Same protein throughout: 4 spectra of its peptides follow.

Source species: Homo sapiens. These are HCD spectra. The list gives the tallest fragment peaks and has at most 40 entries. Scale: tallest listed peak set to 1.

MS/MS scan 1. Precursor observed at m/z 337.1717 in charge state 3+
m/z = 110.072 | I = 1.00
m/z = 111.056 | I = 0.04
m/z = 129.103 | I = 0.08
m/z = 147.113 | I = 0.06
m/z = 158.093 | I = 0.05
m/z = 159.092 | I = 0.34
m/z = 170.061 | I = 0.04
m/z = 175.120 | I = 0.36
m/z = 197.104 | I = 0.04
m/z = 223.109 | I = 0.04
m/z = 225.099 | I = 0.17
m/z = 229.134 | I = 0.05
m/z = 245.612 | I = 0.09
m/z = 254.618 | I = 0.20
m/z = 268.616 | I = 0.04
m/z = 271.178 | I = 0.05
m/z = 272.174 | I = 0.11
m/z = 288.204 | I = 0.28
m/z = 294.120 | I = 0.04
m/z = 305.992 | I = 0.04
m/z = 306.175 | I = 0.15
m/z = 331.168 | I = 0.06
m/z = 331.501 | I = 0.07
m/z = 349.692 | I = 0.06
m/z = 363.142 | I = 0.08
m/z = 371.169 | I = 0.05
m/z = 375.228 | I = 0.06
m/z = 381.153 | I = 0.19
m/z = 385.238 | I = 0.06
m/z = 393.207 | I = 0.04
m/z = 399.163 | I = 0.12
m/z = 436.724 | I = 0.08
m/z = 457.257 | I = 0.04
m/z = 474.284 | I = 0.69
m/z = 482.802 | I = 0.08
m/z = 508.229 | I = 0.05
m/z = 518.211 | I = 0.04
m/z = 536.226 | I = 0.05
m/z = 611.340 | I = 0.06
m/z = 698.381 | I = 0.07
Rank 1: HSSSHWLR
ID confidence: firm
Not ruled out: none
Labelled peaks:
mz,ion
110.072,H immonium
158.093,y1-NH3+
159.092,W immonium
175.120,y1+
197.104,a2+
225.099,b2+
229.134,y3-NH3++
268.616,b5++
271.178,y2-NH3+
288.204,y2+
294.120,b3-H2O+
306.175,y4++
331.168,p-H2O+++
331.501,p-H2O+++ M+1
349.692,y5++
371.169,a4+
381.153,b4-H2O+
393.207,y6++
399.163,b4+
436.724,y7++
457.257,y3-NH3+
474.284,y3+
508.229,a5+
518.211,b5-H2O+
536.226,b5+
611.340,y4+
698.381,y5+

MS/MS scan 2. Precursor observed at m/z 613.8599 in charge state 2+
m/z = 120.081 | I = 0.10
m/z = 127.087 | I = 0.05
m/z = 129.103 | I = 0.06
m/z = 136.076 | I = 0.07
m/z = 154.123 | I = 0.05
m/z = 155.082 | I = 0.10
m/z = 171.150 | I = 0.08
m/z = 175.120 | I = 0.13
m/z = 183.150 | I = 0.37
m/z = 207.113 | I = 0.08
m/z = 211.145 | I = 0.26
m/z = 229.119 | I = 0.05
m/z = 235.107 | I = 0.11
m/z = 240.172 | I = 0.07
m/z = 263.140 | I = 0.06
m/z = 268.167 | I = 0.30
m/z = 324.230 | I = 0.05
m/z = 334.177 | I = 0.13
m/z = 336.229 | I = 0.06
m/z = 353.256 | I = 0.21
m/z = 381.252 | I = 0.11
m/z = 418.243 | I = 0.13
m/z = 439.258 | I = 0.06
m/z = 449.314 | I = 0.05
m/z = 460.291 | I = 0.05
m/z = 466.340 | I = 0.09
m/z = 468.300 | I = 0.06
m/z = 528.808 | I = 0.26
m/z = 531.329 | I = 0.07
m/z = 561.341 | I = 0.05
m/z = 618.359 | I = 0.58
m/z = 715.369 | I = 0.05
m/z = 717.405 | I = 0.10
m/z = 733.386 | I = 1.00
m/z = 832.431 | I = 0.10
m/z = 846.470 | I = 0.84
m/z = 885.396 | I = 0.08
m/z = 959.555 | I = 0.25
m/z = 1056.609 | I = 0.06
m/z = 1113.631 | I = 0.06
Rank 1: LGPLLDGTATLR
ID confidence: firm
Not ruled out: none
Labelled peaks:
mz,ion
127.087,int GP-CO
155.082,int GP
175.120,y1+
183.150,int PL-CO
211.145,int PL
229.119,int LD
240.172,a3+
268.167,b3+
324.230,int PLL
353.256,a4+
381.252,b4+
439.258,int PLLD
460.291,y4+
528.808,y10++
561.341,y5+
618.359,y6+
715.369,y7-H2O+
733.386,y7+
846.470,y8+
959.555,y9+
1056.609,y10+
1113.631,y11+

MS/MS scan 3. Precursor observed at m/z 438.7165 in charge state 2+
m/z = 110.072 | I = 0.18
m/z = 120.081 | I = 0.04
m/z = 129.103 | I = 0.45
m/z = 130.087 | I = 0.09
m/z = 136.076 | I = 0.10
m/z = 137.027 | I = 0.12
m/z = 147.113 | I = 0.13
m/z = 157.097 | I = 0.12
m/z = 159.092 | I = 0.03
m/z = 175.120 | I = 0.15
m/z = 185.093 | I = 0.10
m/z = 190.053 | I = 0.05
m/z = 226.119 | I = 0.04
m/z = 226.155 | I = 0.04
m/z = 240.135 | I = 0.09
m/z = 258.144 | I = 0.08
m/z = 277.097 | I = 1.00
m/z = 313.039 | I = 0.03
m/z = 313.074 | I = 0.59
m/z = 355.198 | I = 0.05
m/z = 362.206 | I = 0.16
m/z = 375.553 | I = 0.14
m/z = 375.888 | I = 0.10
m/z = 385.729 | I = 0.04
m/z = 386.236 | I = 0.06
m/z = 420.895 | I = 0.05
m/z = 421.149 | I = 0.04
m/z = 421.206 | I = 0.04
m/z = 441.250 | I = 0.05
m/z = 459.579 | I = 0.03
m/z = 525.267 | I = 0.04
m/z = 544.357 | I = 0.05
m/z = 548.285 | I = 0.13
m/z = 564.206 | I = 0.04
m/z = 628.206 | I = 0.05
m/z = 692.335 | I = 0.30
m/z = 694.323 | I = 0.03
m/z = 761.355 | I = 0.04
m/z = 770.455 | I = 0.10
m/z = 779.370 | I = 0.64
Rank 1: PSGSWSQK
ID confidence: firm
Not ruled out: none
Labelled peaks:
mz,ion
129.103,y1-H2O+
130.087,y1-NH3+
147.113,y1+
157.097,a2+
159.092,W immonium
185.093,b2+
258.144,y2-NH3+
362.206,y3+
548.285,y4+
692.335,y6+
761.355,y7-H2O+
779.370,y7+

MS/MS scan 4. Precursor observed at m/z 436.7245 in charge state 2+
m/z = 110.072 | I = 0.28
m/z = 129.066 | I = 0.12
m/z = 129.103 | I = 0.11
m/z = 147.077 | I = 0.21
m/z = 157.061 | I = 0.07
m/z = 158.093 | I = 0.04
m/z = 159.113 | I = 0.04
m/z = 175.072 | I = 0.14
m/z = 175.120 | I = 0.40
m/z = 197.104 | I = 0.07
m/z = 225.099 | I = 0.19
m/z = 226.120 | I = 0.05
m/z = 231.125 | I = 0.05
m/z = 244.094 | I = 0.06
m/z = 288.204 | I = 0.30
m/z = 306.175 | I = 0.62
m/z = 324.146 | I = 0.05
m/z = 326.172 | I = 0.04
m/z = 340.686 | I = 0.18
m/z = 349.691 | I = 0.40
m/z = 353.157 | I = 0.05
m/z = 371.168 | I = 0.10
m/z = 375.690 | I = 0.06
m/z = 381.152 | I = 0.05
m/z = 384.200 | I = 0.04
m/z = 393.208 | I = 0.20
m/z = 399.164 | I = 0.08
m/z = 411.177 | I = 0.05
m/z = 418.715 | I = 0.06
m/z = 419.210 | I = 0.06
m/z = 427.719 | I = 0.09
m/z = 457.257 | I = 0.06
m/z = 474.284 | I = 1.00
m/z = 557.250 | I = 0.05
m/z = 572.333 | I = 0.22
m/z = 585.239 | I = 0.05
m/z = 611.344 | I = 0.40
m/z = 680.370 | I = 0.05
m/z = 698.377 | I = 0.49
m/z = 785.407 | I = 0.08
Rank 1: SSSHWLR
ID confidence: firm
Not ruled out: none
Labelled peaks:
mz,ion
110.072,H immonium
147.077,a2+
157.061,b2-H2O+
158.093,y1-NH3+
175.072,b2+
175.120,y1+
197.104,int SH-CO
225.099,int SH
244.094,b3-H2O+
288.204,y2+
306.175,y4++
324.146,int HW
340.686,y5-H2O++
349.691,y5++
371.168,a4+
381.152,b4-H2O+
384.200,y6-H2O++
393.208,y6++
399.164,b4+
411.177,int SHW
427.719,p-H2O++
457.257,y3-NH3+
474.284,y3+
557.250,a5+
585.239,b5+
611.344,y4+
680.370,y5-H2O+
698.377,y5+
785.407,y6+

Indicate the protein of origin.
Melanocyte protein PMEL (PMEL, P40967).

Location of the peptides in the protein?
PSGSWSQK (139-146), LGPLLDGTATLR (454-465), HSSSHWLR (632-639), SSSHWLR (633-639).

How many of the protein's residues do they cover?
4% of the sequence (28 out of 661 residues).